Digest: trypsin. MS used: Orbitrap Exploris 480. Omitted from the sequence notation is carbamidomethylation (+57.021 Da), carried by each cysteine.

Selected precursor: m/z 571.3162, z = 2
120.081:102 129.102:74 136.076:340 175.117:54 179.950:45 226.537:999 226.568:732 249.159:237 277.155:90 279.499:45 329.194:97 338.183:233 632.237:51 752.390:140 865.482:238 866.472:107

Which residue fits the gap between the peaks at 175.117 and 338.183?
The spacing of 163.066 matches tyrosine (Y), whose residue mass is 163.063.

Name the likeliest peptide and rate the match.
  YILSVIDYR (confidence 99%)

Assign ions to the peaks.
136.08: immonium Y, 865.48: y7, 249.16: a2, 338.18: y2, 752.39: y6, 277.16: b2, 175.12: y1

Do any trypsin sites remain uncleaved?
No site was missed.

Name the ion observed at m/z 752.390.
m/z 752.390 is assigned as y6, that is, the last 6 residues (SVIDYR), charge 1+.